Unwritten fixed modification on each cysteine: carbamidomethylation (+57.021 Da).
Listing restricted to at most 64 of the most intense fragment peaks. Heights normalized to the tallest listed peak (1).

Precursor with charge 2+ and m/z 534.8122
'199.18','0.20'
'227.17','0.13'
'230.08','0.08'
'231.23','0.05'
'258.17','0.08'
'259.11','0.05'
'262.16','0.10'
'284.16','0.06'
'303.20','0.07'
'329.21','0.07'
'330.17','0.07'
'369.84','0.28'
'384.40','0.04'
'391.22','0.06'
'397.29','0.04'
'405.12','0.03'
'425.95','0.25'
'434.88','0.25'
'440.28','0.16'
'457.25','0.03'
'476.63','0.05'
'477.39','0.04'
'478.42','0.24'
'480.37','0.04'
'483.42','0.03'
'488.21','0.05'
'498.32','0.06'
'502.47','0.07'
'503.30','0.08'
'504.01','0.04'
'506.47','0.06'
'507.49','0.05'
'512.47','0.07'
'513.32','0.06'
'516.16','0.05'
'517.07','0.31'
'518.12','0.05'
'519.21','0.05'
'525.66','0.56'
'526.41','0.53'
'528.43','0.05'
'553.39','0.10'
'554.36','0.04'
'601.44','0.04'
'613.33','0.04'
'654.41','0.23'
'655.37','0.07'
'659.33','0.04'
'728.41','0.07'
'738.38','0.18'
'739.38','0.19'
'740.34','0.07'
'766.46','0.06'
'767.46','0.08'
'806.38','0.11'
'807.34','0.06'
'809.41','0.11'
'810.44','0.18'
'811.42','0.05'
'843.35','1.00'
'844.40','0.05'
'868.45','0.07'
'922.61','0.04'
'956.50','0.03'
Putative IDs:
  ISTLTLHQR (firm)
PTMs: none | Precursor error: +1.0 ppm | Matched intensity: 31% | Backbone bonds with an ion: 7 of 8
Assigned peaks:
284.16: b3-H2O
303.20: y2
397.29: b4-H2O
425.95: y7-H2O 2+
434.88: y7 2+
440.28: y3
478.42: y8 2+
498.32: b5-H2O
525.66: precursor-H2O 2+
553.39: y4
554.36: y4 isotope
654.41: y5
655.37: y5 isotope
766.46: b7
767.46: y6
868.45: y7

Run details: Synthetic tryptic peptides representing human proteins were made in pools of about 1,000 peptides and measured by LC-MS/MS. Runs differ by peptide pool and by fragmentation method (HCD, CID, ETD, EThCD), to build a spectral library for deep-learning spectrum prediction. Conditions of this sample: run type: standard; material: synthetic tryptic peptide pool. Setup: Orbitrap Fusion ETD, CID. Low-resolution MS/MS; allow 0.5 m/z on fragment masses. The peptides are synthetic standards.